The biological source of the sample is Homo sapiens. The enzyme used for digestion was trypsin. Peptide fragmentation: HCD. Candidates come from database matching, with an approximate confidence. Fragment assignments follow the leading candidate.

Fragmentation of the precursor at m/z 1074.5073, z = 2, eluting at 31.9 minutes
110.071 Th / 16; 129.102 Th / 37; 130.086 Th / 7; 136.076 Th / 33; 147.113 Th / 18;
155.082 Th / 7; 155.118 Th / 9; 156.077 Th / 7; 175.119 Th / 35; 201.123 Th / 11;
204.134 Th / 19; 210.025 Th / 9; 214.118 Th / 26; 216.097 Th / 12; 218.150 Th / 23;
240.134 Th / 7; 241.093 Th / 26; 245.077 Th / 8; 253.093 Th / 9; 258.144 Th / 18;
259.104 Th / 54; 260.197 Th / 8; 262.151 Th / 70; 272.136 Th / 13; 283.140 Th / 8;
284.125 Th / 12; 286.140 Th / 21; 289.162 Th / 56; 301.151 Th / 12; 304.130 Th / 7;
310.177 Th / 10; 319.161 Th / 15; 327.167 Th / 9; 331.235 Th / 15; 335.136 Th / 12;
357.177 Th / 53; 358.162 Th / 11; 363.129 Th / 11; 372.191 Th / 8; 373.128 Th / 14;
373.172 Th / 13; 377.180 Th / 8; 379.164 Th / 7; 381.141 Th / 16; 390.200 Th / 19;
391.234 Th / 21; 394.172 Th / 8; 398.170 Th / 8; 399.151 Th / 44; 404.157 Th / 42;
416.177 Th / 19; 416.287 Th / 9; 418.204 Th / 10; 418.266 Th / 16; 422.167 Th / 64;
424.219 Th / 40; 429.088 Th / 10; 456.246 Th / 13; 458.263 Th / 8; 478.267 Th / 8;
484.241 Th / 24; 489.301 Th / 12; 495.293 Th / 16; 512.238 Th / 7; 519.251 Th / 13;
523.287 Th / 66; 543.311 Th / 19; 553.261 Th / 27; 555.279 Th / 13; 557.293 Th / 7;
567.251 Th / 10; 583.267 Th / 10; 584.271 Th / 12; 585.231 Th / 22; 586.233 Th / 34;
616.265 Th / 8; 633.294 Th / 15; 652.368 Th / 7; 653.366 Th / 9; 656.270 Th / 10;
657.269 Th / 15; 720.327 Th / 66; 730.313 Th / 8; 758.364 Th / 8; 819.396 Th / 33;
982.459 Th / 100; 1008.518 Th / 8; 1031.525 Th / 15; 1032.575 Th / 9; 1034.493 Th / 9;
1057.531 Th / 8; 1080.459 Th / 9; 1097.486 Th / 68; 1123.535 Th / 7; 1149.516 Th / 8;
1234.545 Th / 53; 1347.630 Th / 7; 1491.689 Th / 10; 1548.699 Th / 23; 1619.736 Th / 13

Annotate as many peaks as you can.
110.07 imm(H) | 136.08 imm(Y) | 175.12 y1 | 240.13 int GSL-H2O | 258.14 int GSL | 272.14 y2-NH3 | 283.14 b2-H2O | 284.13 b2-NH3 | 289.16 y2 | 301.15 b2 | 357.18 int DLAG | 358.16 int EDL | 398.17 b3-H2O | 399.15 b3-NH3 | 416.18 b3 | 418.20 y3 | 512.24 b4-NH3 | 519.25 y4 | 583.27 b5-NH3 | 616.27 y5-NH3 | 633.29 y5 | 720.33 y6 | 758.36 b14++ | 819.40 y7 | 982.46 y8 | 1034.49 b10-NH3 | 1080.46 y9-NH3 | 1097.49 y9 | 1149.52 b11-NH3 | 1234.55 y10 | 1347.63 y11 | 1491.69 y13 | 1548.70 y14 | 1619.74 y15

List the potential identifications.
{"[Carbamyl]-KEDLAGGSLHDYVSNTENR": "99%"}

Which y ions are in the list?
y1, y2, y3, y4, y5, y6, y7, y8, y9, y10, y11, y13, y14 and y15.

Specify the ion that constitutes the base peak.
At m/z 982.459 the ion is y8, which denotes the last 8 residues (YVSNTENR), charge 1+.

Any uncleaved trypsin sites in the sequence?
1, C-terminal to K1.